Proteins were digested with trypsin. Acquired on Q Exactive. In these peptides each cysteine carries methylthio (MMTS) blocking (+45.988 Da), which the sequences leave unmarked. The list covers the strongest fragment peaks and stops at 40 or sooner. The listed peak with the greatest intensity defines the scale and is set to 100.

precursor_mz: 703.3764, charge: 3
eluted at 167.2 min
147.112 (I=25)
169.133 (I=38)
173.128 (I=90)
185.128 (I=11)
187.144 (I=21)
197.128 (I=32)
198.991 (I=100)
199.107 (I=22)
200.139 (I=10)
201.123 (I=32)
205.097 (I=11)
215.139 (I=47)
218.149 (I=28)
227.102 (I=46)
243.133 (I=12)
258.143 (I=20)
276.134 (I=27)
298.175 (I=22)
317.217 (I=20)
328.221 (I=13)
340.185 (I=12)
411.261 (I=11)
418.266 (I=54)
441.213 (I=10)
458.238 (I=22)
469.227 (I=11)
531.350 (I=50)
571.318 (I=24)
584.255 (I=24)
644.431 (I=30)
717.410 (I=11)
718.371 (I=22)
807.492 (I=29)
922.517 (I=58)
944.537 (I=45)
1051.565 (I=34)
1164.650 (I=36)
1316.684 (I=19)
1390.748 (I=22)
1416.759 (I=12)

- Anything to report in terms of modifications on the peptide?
  No.

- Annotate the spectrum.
  * 173.13 = a2
* 922.52 = y8
* 418.27 = y4
* 531.35 = y5
* 215.14 = int(LT)
* 227.10 = int(EP)
* 1164.65 = y10
* 1051.57 = y9
* 201.12 = b2
* 197.13 = int(LT-H2O)
* 644.43 = y6
* 807.49 = y7
* 218.15 = y2
* 276.13 = int(GFA)
* 147.11 = y1
* 584.26 = int(PELED)
* 571.32 = b6-H2O
* 1390.75 = y12
* 718.37 = b7
* 199.11 = int(EP-CO)
* 458.24 = b5-H2O
* 187.14 = int(LT-CO)
* 317.22 = y3
* 258.14 = b3
* 328.22 = int(LLT)
* 243.13 = int(LE)
* 340.19 = int(LEP)
* 185.13 = int(AL)
* 469.23 = int(LEPE)
* 205.10 = int(GF)
* 200.14 = y2-H2O

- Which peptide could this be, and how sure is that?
  SLGFALEPELEDYLLTVAK [secure]

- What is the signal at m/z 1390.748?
  m/z 1390.748 is y12: the last 12 residues (PELEDYLLTVAK), charge 1+.

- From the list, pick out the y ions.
  y1, y2, y3, y4, y5, y6, y7, y8, y9, y10 and y12.

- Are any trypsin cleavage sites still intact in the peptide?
  It has none.